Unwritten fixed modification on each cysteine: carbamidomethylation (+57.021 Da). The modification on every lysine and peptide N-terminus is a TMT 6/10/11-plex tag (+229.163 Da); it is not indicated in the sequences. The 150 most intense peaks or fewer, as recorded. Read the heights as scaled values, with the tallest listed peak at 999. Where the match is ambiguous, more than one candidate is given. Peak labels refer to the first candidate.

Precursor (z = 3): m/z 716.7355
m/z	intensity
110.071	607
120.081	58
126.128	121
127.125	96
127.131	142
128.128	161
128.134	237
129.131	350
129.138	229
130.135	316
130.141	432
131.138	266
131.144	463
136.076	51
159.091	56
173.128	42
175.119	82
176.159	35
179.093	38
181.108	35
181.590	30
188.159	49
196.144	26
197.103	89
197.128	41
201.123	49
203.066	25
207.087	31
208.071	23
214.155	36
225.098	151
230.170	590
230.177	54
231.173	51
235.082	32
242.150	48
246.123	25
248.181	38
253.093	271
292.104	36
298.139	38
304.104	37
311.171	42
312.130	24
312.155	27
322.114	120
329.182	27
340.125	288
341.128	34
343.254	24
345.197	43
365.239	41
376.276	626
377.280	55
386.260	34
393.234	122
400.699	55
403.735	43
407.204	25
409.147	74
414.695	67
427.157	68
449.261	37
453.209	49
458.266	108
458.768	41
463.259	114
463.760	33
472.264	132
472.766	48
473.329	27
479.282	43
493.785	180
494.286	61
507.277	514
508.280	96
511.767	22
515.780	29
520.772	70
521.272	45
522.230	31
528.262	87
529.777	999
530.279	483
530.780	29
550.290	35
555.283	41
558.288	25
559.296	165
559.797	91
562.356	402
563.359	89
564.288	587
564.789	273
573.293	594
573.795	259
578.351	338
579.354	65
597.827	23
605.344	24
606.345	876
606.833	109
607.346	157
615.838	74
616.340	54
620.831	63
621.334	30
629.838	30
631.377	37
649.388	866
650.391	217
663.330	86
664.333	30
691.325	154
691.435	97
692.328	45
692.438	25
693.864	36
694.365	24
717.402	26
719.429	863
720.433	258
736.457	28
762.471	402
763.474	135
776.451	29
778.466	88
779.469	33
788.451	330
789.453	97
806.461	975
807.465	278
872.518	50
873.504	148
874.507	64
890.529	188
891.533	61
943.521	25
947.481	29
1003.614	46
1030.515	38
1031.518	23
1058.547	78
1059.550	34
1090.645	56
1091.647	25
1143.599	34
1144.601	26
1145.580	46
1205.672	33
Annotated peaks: y1 +K = 376.276; y2 +W = 562.356; y3 +S = 649.388; y4 +I = 762.471; y5 +Q = 890.529; y6 +I = 1003.614; y7 +S = 1090.645; y8 +D = 1205.672; b1 +Y = 393.234; b2 +N = 507.277; b3 +V = 606.345; b4 +L = 719.429; b5 +S = 806.461; b6 +H = 943.521; b6(2+) = 472.264; b7 +D = 1058.547; b7(2+) = 529.777; b8 +S = 1145.580; b8(2+) = 573.293; b9(2+) +I = 629.838; b10(2+) +Q = 693.864; y3-H2O = 631.377; y5-H2O = 872.518; y5-NH3 = 873.504; b5-H2O = 788.451; b6-H2O(2+) = 463.259; b7-H2O(2+) = 520.772; b8-H2O(2+) = 564.288; b9-H2O(2+) = 620.831; a1 = 365.239; a2 = 479.282; a3 = 578.351; a4 = 691.435; a5 = 778.466; internal LS-CO = 173.128; internal SH-CO = 197.103; internal LS = 201.123; internal DS = 203.066; internal SH-H2O = 207.087; internal IQ-CO = 214.155; internal SH = 225.098; internal IQ = 242.150; internal HD = 253.093; internal SIQ-H2O = 311.171; internal SHD-H2O = 322.114; internal SIQ = 329.182; internal SHD = 340.125; internal SHDS = 427.157; internal LSHD = 453.209; Imm-H = 110.071; Imm-Y = 136.076; Imm-W = 159.091; tag ion = 230.170; reporter ion = 126.128; reporter ion = 127.125; reporter ion = 127.131; reporter ion = 128.128; reporter ion = 128.134; reporter ion = 129.131; reporter ion = 129.138; reporter ion = 130.135; reporter ion = 130.141; reporter ion = 131.138; reporter ion = 131.144; tag ion M+1 = 231.173; internal SHD M+1 = 341.128; y1 M+1 = 377.280; b6-H2O(2+) M+1 = 463.760; b6(2+) M+1 = 472.766; b2 M+1 = 508.280; b7-H2O(2+) M+1 = 521.272; b7(2+) M+1 = 530.279; b7(2+) M+2 = 530.780; y2 M+1 = 563.359; b8-H2O(2+) M+1 = 564.789; b8(2+) M+1 = 573.795; a3 M+1 = 579.354; b3 M+1 = 607.346; b9-H2O(2+) M+1 = 621.334; y3 M+1 = 650.391; a4 M+1 = 692.438; b10(2+) M+1 = 694.365; b4 M+1 = 720.433; y4 M+1 = 763.474; a5 M+1 = 779.469; b5-H2O M+1 = 789.453; b5 M+1 = 807.465; y5-NH3 M+1 = 874.507; y5 M+1 = 891.533; b7 M+1 = 1059.550; y7 M+1 = 1091.647
Matches:
* YNVLSHDSIQISWK - 0.99
Theoretical neutral mass: 2147.1781 Da | Mass error: +3.1 ppm | Bond coverage: 13 of 13 | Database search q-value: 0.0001 | Order taken from the database: none

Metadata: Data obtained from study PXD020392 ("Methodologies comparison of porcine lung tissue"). The analysed material came from Sus scrofa domesticus. Lung proteins extracted by boiling in SDS/NP-40 lysis buffer, BCA and in-gel quantitation, TMT 11-plex labelling, peptide fractionation, Orbitrap LC-MS with MS2, SPS-MS3 or RTS-MS3 acquisition. Conditions of this sample: material: lung tissue; tmt mix: control and hydrogen sulfide inhalation lung samples; fraction: fraction 4. Proteins were cut into peptides with trypsin. Instrument: Orbitrap Fusion Lumos; fragmentation: HCD.